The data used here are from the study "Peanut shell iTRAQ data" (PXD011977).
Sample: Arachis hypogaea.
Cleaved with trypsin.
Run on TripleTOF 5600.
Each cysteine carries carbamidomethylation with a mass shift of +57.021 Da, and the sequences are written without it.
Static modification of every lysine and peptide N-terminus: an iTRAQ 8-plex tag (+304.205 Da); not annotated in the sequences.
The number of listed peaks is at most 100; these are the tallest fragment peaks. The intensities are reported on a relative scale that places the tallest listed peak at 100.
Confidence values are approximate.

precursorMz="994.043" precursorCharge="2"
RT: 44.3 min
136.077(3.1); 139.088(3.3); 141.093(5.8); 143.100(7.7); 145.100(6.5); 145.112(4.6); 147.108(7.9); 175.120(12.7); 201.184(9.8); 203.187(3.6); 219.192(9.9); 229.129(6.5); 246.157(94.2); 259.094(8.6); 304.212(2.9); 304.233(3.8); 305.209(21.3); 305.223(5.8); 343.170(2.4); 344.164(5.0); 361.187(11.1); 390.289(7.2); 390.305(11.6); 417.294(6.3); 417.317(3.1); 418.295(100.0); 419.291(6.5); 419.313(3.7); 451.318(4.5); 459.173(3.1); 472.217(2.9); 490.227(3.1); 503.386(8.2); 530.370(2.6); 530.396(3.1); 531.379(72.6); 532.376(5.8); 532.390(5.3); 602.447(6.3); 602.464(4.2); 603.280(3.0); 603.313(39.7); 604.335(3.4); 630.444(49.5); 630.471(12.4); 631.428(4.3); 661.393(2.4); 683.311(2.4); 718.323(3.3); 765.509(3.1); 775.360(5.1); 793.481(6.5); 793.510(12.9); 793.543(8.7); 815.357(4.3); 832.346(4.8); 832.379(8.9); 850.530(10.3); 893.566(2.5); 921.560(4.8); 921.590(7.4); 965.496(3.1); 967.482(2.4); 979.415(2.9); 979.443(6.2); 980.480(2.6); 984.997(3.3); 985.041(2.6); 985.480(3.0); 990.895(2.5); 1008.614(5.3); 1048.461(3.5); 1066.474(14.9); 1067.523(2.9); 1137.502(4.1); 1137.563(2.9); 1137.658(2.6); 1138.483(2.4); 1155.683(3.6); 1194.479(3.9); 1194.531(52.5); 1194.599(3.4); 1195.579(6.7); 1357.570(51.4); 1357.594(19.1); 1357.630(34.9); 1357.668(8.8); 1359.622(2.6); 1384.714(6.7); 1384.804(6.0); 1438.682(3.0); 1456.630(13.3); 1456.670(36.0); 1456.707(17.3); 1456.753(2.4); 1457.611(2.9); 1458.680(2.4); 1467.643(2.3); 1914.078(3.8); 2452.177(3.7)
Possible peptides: {"ILVYGASFGGDLEDAR": "almost certain"}
Chemical formula: C82[13C]7H139N22[15N]O28
Backbone bonds with an ion: 15 of 15
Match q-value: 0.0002
Identified fragments: 136.077: imm. Y | 175.120: y1+ | 229.129: y2-NH3+ | 246.157: y2+ | 343.170: y3-H2O+ | 361.187: y3+ | 390.305: a1+ | 418.295: b1+ | 472.217: y4-H2O+ | 490.227: y4+ | 503.386: a2+ | 531.379: b2+ | 602.447: a3+ | 603.313: y5+ | 630.444: b3+ | 718.323: y6+ | 775.360: y7+ | 793.510: b4+ | 815.357: y8-NH3+ | 832.379: y8+ | 850.530: b5+ | 921.560: b6+ | 979.443: y9+ | 1008.614: b7+ | 1048.461: y10-H2O+ | 1066.474: y10+ | 1137.502: y11+ | 1137.658: b8-H2O+ | 1155.683: b8+ | 1194.531: y12+ | 1357.594: y13+ | 1438.682: y14-H2O+ | 1456.670: y14+